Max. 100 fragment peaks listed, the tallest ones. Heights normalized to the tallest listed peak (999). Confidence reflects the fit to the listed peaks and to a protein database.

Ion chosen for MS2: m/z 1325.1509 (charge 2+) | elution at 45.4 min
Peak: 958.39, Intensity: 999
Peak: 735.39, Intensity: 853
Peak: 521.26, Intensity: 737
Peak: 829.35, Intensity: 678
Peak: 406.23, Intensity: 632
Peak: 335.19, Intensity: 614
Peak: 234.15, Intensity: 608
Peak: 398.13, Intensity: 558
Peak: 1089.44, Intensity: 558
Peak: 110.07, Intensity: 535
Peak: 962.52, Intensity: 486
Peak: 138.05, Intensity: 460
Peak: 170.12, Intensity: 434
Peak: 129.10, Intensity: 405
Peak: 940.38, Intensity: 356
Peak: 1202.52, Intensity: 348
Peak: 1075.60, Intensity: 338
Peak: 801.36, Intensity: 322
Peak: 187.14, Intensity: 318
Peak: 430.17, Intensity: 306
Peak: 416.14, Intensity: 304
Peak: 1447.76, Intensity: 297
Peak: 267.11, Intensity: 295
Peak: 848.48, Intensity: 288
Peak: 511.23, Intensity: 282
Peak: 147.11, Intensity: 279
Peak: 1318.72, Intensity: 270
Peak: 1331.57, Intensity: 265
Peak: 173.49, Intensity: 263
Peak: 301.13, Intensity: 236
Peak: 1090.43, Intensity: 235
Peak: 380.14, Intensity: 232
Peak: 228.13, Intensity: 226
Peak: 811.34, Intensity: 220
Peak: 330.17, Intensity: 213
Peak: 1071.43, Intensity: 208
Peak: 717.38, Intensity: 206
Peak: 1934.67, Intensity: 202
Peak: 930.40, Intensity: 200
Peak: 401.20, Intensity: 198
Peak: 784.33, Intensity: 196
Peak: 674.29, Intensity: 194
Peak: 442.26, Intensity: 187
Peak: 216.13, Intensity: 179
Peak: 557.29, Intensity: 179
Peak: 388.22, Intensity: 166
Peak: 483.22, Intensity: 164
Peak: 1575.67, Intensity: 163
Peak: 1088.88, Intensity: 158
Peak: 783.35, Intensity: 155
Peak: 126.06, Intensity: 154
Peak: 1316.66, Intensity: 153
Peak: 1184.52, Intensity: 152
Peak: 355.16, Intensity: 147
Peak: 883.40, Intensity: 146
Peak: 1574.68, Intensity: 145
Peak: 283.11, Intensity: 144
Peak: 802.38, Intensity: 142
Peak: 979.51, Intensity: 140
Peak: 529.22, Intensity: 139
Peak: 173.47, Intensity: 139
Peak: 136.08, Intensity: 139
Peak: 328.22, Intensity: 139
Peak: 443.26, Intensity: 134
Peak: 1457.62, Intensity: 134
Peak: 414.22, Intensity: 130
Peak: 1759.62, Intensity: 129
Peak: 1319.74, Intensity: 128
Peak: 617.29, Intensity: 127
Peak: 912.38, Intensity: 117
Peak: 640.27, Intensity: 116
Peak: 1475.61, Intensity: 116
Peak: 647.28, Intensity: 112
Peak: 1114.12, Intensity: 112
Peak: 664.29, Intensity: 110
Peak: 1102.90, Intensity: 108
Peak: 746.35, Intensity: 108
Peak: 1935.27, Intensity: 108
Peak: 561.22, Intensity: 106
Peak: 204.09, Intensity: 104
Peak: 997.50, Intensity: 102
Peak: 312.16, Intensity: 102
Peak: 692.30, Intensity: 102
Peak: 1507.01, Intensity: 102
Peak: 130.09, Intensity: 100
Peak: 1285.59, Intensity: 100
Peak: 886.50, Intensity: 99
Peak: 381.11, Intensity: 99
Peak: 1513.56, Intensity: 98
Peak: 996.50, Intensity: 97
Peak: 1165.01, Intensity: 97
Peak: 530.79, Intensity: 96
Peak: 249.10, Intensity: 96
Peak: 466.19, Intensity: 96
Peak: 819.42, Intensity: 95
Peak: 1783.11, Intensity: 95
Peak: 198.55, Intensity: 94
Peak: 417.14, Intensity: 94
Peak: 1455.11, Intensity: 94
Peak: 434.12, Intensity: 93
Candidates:
* EGNDLYHEMIESGVINLK(+86.04)DATSK [0.90]
Formula: C113H181N29O42S | Calculated mass: 2648.2640 Da | Intensity explained: 67% | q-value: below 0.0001 | Taxon: Mus musculus
What each peak is: 110.07 -> imm H, 129.10 -> y(1)-H2O, 130.09 -> y(1)-NH3, 136.08 -> imm Y, 147.11 -> y(1), 216.13 -> y(2)-H2O, 228.13 -> int. IN, 234.15 -> y(2), 249.10 -> int. HE-H2O, 267.11 -> int. HE, 283.11 -> b(3)-H2O, 301.13 -> int. YH, 328.22 -> int. LK(+86.04), 330.17 -> int. K(+86.04)D, 335.19 -> y(3), 388.22 -> y(4)-H2O, 398.13 -> b(4)-H2O, 401.20 -> int. K(+86.04)DA, 406.23 -> y(4), 414.22 -> int. LYH, 416.14 -> b(4), 430.17 -> int. YHE, 442.26 -> int. NLK(+86.04), 511.23 -> int. HEMI, 521.26 -> y(5), 529.22 -> b(5), 557.29 -> int. NLK(+86.04)D, 561.22 -> int. YHEM, 717.38 -> y(6)-H2O, 735.39 -> y(6), 801.36 -> a(7), 811.34 -> b(7)-H2O, 829.35 -> b(7), 848.48 -> y(7), 930.40 -> a(8), 940.38 -> b(8)-H2O, 958.39 -> b(8), 962.52 -> y(8), 1071.43 -> b(9)-H2O, 1075.60 -> y(9), 1089.44 -> b(9), 1202.52 -> b(10), 1318.72 -> y(12), 1331.57 -> b(11), 1447.76 -> y(13), 1475.61 -> b(13), 1574.68 -> b(14), 1575.67 -> b(14) iso1

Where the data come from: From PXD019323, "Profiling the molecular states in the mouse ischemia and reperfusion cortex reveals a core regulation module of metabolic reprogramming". Source organism: Mus musculus. Proteolysis: trypsin. Fragmentation: HCD; instrument: Q Exactive Plus.